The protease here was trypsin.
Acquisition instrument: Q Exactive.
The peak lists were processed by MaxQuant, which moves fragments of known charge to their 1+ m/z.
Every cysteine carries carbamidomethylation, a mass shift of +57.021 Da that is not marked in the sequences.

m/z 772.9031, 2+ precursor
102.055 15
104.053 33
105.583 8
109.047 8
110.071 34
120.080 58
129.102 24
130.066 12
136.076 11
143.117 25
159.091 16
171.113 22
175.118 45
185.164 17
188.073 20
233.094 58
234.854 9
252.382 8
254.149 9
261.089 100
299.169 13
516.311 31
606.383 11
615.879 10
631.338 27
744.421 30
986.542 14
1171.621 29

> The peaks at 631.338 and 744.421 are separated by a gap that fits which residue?
The spacing comes out at 113.083. That corresponds to leucine or isoleucine (L/I), residue mass 113.084.

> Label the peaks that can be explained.
m/z 175.118: y1+
m/z 516.311: y4+
m/z 631.338: y5+
m/z 744.421: y6+
m/z 986.542: y8+
m/z 1171.621: y10+
m/z 261.089: b2+
m/z 233.094: a2+
m/z 143.117: IG-CO internal
m/z 171.113: IG internal
m/z 299.169: IGQ internal
m/z 102.055: imm(E)
m/z 104.053: imm(M)

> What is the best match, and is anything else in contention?
MEIGQELIDLLDR, probability 99%

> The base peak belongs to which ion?
m/z: 261.089 | Ion: b2+ | Description: the first 2 residues (ME), charge 1+

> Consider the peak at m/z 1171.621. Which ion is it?
m/z 1171.621 is due to y10+, that is, the last 10 residues (GQELIDLLDR), charge 1+.